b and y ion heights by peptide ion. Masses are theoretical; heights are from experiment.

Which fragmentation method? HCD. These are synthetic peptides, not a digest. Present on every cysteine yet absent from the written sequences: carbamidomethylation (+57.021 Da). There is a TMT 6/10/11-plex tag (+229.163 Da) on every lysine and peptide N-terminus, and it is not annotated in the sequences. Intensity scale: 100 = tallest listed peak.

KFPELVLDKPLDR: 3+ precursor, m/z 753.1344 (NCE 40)
175.119	100	y1
290.146	5	y2
294.218	14	b1(2+)
367.752	17	b2(2+)
429.274	79	y5(2+)
480.800	71	b4(2+)
486.787	2	y6(2+)
500.283	36	y4
537.342	38	b5(2+)
543.329	5	y7(2+)
586.876	19	b6(2+)
587.428	40	b1
643.418	5	b7(2+)
649.406	7	y9(2+)
700.931	17	b8(2+)
734.497	26	b2
762.453	7	y11(2+)
835.988	5	y12(2+)
857.541	76	y5
879.560	10	b9(2+)
960.592	19	b4
972.568	17	y6
1042.142	29	b12(2+)
1073.676	14	b5
1085.652	17	y7
1172.744	12	b6
1184.720	7	y8
1285.828	5	b7
1297.804	7	y9
1400.855	29	b8
1523.899	14	y11
1670.968	5	y12

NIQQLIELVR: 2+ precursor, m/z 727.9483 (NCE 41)
175.119	100	y1
274.187	11	y2
344.213	84	b1
387.271	34	y3
457.297	39	b2
516.314	12	y4
585.356	49	b3
629.398	11	y5
713.414	84	b4
742.482	14	y6
826.498	58	b5
870.541	12	y7
939.582	21	b6
998.599	19	y8
1068.625	32	b7
1111.683	15	y9
1181.709	5	b8

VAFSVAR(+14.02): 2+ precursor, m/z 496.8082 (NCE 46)
189.135	100	y1
260.172	7	y2
329.239	45	b1
359.240	3	y3
400.276	54	b2
446.272	6	y4
547.344	42	b3
593.341	4	y5
634.376	44	b4
664.378	12	y6
733.445	3	b5

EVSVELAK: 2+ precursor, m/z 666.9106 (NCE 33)
359.213	100	b1
376.276	61	y1
447.313	52	y2
458.281	69	b2
545.313	44	b3
560.397	50	y3
644.382	43	b4
689.440	63	y4
773.424	74	b5
788.508	23	y5
875.540	88	y6
886.508	53	b6
957.545	43	b7
974.608	62	y7

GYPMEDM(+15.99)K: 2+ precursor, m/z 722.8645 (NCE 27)
287.192	21	b1
376.276	12	y1
450.255	100	b2
498.241	9	y6(2+)
523.311	61	y2
547.308	2	b3
579.772	6	y7(2+)
638.338	12	y3
678.348	5	b4
767.381	4	y4
807.391	10	b5
898.421	2	y5
922.418	54	b6
995.474	33	y6
1069.453	3	b7
1158.537	2	y7

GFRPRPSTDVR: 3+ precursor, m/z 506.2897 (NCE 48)
175.119	50	y1
195.111	1	y3(2+)
274.187	100	y2
287.192	7	b1
295.684	2	b3(2+)
389.214	1	y3
434.260	7	b2
564.827	2	b8(2+)
577.294	2	y5
622.341	1	b9(2+)
674.347	6	y6
687.414	2	b4

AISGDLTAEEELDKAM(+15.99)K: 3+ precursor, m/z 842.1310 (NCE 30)
301.207	50	b1
376.276	25	y1
414.291	25	b2
476.307	100	y4(2+)
673.372	50	b5
1573.779	50	b13

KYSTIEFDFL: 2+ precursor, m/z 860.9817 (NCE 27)
279.170	5	y2
526.331	6	b5(2+)
587.428	2	b1
590.853	20	b6(2+)
664.387	17	b7(2+)
721.900	100	b8(2+)
795.434	50	b9(2+)
837.523	1	b3
938.571	1	b4
1051.655	3	b5
1180.698	3	b6
1327.766	1	b7
1442.793	2	b8

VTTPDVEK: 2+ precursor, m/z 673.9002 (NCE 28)
329.239	100	b1
376.276	45	y1
408.737	5	y5(2+)
430.286	33	b2
505.318	11	y2
531.334	63	b3
604.387	56	y3
743.414	27	b5
816.466	28	y5
842.482	3	b6
917.514	6	y6
971.525	5	b7
1018.562	15	y7

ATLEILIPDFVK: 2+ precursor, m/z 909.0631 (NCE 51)
301.207	41	b1
376.276	19	y1
402.255	53	b2
475.344	5	y2
515.339	35	b3
622.413	6	y3
644.382	100	b4
737.440	1	y4
757.466	15	b5
834.492	3	y5
870.550	2	b6

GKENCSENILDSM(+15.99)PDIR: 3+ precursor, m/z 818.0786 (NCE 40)
175.119	22	y1
287.192	2	b1
288.203	100	y2
322.728	1	b2(2+)
387.250	5	b3(2+)
444.271	5	b4(2+)
500.283	6	y4
524.286	6	b5(2+)
567.802	7	b6(2+)
632.324	20	b7(2+)
689.345	54	b8(2+)
734.350	2	y6
745.887	10	b9(2+)
773.492	2	b3
802.429	2	b10(2+)
859.943	7	b11(2+)
887.535	2	b4
903.459	2	b12(2+)
1377.683	2	b8